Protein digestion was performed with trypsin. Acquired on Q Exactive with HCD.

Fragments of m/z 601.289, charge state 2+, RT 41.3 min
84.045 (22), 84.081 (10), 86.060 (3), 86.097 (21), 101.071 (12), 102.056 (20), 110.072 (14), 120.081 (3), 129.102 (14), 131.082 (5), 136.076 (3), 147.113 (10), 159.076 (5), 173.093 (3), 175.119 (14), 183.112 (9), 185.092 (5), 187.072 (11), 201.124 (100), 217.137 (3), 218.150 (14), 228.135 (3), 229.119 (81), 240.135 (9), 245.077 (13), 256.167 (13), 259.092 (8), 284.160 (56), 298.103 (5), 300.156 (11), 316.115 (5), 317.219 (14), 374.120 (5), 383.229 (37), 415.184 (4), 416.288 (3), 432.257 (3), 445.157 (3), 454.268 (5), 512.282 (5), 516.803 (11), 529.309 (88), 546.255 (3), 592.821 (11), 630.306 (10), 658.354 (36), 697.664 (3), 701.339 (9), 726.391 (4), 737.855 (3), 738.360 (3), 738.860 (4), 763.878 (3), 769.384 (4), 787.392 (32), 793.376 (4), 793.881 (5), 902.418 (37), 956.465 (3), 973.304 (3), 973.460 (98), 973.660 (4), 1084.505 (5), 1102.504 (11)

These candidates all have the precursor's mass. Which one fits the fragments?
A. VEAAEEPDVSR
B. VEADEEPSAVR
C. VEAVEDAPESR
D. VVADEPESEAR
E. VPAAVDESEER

Selected: B, VEADEEPSAVR.

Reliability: 0.99
Fragment assignments: 175.119 -> y1, 432.257 -> y4, 529.309 -> y5, 658.354 -> y6, 787.392 -> y7, 902.418 -> y8, 973.460 -> y9, 1102.504 -> y10, 229.119 -> b2, 300.156 -> b3, 415.184 -> b4, 512.282 -> y5-NH3, 769.384 -> y7-H2O, 201.124 -> a2, 131.082 -> int SA-CO, 159.076 -> int SA, 185.092 -> int PS, 187.072 -> int AD, 245.077 -> int DE, 259.092 -> int EE, 298.103 -> int EAD-H2O, 316.115 -> int EAD, 374.120 -> int DEE, 445.157 -> int EADE, 84.045 -> immonium E-H2O, 102.056 -> immonium E